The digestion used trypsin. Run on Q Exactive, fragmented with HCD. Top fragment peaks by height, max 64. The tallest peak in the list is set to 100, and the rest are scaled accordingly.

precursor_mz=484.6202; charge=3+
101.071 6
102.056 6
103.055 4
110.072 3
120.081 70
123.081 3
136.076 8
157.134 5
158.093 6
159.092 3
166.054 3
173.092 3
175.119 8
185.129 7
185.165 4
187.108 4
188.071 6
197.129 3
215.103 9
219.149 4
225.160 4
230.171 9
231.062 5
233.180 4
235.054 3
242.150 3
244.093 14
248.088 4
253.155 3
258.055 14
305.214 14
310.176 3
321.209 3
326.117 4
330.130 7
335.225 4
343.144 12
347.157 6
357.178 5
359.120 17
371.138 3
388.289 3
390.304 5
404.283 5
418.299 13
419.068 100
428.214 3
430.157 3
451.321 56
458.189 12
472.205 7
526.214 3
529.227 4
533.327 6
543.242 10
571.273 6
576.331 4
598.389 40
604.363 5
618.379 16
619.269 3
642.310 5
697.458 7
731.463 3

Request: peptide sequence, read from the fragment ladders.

The precursor, m/z 484.6202 with charge state 3+, has neutral mass 1450.839 Da.

y series, reading in from the C-terminus, initial value water plus a proton (19.018):
y1 451.321: +432.303 = K(+304.21)
y2 598.389: +147.068 = F
y3 697.458: +99.069 = V
From the end of the y ladder to the whole peptide (MH+): 754.39 = a gap, not read here

Reading the b ions from the N-terminus, with a proton (1.007) as the start:
b2 215.103: +214.096 = a gap (could be D + V, in either order)
b3 330.130: +115.027 = D
b4 458.189: +128.059 = Q
b5 571.273: +113.084 = L/I
b6 642.310: +71.037 = A

From b 642.310, y 697.458 and the neutral mass: 113.09 = L/I

That gives [214.096]DQLALVFK(tmtpro); these steps do not settle the rest. L stands for leucine or isoleucine, which have the same mass.

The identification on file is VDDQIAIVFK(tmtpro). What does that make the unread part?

The gap of 214.096 is VD, calculated 214.095.
Calculated mass 1450.836 Da; observed 1450.839 Da.

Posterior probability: 0.99
Fragment matches: imm F = 120.08; y1 = 451.32; y2 = 598.39; int(DDQ) = 359.12; intact tag = 305.21; b4 = 458.19; b2 = 215.10; y3 = 697.46; int(DDQI) = 472.21; b3 = 330.13; imm Q = 101.07; b5 = 571.27; int(DQI) = 357.18; b6 = 642.31; a2 = 187.11; int(DQIA) = 428.21